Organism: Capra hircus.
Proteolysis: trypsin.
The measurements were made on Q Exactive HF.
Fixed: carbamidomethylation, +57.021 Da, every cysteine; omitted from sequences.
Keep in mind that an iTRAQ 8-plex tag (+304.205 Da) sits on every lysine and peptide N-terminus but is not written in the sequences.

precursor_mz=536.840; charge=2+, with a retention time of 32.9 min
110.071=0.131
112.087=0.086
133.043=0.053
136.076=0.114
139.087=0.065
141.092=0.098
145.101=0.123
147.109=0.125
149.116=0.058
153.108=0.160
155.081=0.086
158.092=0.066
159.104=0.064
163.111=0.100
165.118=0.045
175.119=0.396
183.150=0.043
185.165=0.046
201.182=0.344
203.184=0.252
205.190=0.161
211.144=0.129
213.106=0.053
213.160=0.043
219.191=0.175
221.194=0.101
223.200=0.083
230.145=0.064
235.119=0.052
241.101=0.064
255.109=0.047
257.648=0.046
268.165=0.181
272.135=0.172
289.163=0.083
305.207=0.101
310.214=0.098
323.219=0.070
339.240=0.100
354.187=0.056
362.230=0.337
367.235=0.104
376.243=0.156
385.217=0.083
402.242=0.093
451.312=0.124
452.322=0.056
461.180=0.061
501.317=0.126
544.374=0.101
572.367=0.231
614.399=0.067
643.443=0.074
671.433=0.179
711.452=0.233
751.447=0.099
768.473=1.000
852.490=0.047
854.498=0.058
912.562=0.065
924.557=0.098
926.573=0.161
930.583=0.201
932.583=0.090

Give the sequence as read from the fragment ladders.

Precursor (2+) at m/z 536.840: neutral mass 1071.665 Da.

Stepping through the y ions from the C-terminus, beginning from water plus a proton (19.018):
y1 175.119: +156.101 = R
y2 289.163: +114.044 = N
y3 402.242: +113.079 = L/I
y4 501.317: +99.075 = V
y5 614.399: +113.082 = L/I
y6 711.452: +97.053 = P
MH+ minus the last y ion: 361.22 = G with the terminal +304.21

Series: b; read from: N-terminus; start: a proton (1.007):
b1 362.230: +361.223 = G with the terminal +304.21
b3 572.367: +210.137 = a gap consistent with L/I + P
b4 671.433: +99.066 = V
MH+ - H2O - last b ion: 383.23 = a gap (residues unknown)

The sequence assigned to this spectrum is GPLVINR, and its computed mass is 1071.671 Da. Caveat: nothing in these steps tells L from I.

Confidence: confident, 99%
Matched peaks: y1 = 175.119, y2 = 289.163, y3 = 402.242, y4 = 501.317, y5 = 614.399, y6 = 711.452, b1 = 362.230, b3 = 572.367, b4 = 671.433, y1-17 = 158.092, y2-17 = 272.135, y3-17 = 385.217, a3 = 544.374, a4 = 643.443, internal PLV = 310.214, R-17 immonium = 112.087